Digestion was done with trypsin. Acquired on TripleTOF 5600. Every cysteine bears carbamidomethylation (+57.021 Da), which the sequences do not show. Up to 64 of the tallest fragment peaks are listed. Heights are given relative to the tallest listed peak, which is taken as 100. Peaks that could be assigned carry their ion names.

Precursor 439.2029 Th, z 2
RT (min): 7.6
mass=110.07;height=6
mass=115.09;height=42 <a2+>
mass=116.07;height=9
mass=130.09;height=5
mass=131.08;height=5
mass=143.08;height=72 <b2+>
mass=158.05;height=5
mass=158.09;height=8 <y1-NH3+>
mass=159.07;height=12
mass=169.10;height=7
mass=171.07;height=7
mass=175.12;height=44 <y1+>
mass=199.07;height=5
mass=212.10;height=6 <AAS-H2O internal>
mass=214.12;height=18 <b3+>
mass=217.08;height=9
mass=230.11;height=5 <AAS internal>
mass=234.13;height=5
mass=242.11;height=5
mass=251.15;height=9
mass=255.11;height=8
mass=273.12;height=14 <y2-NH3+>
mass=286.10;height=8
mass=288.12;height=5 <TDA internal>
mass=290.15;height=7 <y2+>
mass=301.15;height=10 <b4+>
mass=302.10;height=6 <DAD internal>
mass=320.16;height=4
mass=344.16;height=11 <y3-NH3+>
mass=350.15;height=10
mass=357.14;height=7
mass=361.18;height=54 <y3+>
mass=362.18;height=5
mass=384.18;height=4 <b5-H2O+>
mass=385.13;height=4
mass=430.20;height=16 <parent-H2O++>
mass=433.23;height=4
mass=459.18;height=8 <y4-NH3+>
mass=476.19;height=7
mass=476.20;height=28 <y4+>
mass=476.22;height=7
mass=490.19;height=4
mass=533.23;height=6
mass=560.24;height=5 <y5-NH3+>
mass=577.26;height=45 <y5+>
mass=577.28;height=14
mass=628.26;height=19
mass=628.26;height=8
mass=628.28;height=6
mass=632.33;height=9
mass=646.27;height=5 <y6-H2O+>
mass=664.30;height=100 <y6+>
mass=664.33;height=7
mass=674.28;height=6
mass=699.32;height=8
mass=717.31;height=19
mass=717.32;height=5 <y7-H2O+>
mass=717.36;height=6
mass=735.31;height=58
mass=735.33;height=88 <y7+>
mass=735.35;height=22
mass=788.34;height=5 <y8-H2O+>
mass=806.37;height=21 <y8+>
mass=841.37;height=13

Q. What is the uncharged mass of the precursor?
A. 876.391 Da [(m/z − 1.00728) × 2].

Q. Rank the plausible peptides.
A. AAASTDADR - very high

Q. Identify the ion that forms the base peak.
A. The ion observed at m/z 664.30 is y6+. It represents the last 6 residues (STDADR), charge 1+.

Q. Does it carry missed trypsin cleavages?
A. None present.

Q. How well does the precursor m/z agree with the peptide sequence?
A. Theoretical m/z = 439.2041, thus error = -2.8 ppm.